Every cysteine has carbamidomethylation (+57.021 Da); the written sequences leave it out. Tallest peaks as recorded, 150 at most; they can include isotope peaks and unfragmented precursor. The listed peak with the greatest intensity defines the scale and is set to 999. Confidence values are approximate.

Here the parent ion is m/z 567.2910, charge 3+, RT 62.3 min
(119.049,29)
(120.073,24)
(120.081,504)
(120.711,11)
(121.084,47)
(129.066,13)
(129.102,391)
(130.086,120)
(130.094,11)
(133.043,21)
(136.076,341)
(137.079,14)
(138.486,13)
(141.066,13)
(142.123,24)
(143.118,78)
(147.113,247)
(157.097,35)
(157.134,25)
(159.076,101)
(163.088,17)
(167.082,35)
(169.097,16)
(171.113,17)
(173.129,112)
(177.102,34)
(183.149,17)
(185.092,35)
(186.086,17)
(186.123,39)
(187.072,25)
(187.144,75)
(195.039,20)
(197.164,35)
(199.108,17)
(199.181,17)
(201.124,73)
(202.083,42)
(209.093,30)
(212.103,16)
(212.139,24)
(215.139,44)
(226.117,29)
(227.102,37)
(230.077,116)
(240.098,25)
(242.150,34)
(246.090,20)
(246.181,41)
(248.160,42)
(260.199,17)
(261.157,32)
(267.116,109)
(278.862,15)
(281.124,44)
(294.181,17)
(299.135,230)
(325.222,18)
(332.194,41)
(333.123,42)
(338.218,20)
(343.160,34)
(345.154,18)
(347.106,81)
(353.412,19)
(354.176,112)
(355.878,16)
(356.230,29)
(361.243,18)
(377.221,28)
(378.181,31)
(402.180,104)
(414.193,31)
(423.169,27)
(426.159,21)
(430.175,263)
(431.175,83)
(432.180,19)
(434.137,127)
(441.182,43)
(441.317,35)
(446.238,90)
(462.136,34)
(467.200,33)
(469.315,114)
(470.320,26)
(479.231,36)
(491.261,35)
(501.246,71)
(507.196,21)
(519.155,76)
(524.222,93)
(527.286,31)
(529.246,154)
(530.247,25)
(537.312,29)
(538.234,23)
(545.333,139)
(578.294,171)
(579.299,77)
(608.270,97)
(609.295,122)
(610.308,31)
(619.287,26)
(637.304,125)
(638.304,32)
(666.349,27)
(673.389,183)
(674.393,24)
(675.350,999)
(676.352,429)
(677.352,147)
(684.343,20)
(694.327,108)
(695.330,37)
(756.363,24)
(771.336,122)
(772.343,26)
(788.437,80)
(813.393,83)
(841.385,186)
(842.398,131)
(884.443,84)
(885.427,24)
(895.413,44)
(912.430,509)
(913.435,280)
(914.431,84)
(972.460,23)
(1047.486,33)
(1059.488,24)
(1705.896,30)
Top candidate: TGGNHGIGFAIPSNMVK
ID confidence: very high, 99%
PTMs: none | Molecular formula: C74H118N22O22S | Error: -0.0 ppm | Explained intensity: 60% | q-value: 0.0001
Identified fragments:
| m/z | ion |
|---|---|
| 147.113 | y1 |
| 246.181 | y2 |
| 377.221 | y3 |
| 491.261 | y4 |
| 578.294 | y5 |
| 675.350 | y6 |
| 788.437 | y7 |
| 159.076 | b2 |
| 467.200 | b5 |
| 524.222 | b6 |
| 637.304 | b7 |
| 694.327 | b8 |
| 841.385 | b9 |
| 912.430 | b10 |
| 129.102 | y1-H2O |
| 130.086 | y1-NH3 |
| 141.066 | b2-H2O |
| 507.196 | b6-NH3 |
| 619.287 | b7-H2O |
| 895.413 | b10-NH3 |
| 884.443 | a10 |
| 143.118 | int GI-CO |
| 157.097 | int PS-CO |
| 167.082 | int PS-H2O |
| 171.113 | int GI |
| 185.092 | int PS |
| 202.083 | int SN |
| 246.090 | int NM |
| 281.124 | int PSN-H2O |
| 299.135 | int PSN |
| 332.194 | int FAI |
| 333.123 | int SNM |
| 430.175 | int PSNM |
| 529.246 | int PSNMV |
| 120.081 | immonium F |
| 121.084 | immonium F isotope |
| 431.175 | int PSNM isotope |
| 432.180 | int PSNM 2nd isotope |
| 530.247 | int PSNMV isotope |
| 579.299 | y5 isotope |
| 638.304 | b7 isotope |
| 676.352 | y6 isotope |
| 677.352 | y6 2nd isotope |
| 695.330 | b8 isotope |
| 913.435 | b10 isotope |
| 914.431 | b10 2nd isotope |

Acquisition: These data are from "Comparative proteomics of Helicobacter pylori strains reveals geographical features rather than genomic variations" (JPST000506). Protein cleavage by trypsin.